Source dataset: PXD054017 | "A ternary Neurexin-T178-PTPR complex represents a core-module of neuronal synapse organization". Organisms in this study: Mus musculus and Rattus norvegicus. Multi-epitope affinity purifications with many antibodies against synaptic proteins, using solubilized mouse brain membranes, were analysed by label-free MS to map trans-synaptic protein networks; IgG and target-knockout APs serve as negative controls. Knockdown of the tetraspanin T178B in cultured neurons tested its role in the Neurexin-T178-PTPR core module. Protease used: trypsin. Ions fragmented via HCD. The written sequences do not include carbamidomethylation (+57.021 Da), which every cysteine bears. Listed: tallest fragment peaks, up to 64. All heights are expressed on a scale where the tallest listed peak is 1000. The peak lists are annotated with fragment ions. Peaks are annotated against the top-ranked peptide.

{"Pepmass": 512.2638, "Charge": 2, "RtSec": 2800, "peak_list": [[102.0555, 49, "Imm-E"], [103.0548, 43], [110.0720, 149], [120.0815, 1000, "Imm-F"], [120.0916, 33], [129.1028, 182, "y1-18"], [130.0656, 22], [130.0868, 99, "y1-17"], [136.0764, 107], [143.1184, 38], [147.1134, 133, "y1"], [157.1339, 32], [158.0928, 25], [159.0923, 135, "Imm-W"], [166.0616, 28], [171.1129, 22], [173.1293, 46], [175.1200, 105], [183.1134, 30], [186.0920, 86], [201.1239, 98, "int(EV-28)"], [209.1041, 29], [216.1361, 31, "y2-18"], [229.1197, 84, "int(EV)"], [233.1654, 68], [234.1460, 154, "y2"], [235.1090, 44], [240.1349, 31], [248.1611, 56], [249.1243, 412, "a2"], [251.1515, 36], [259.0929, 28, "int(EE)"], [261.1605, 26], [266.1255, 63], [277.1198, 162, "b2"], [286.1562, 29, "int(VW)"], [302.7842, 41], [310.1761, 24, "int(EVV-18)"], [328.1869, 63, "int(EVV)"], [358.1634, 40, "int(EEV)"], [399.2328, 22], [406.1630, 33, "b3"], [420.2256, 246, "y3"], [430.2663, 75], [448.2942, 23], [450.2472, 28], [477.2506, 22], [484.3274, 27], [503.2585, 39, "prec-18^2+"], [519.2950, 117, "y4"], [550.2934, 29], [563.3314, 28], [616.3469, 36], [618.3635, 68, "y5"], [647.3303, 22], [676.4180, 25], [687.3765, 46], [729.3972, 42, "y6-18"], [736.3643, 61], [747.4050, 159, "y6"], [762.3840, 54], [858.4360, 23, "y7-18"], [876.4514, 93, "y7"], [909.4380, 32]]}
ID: FEEVVWSK - secure, 99%
Elemental formula: C49H70N10O14 | Theoretical neutral mass: 1022.5073 Da | Error: +5.6 ppm | Intensity explained: 68% | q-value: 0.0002 | Precursor neutral mass: 1022.513 Da | Order taken from the database: none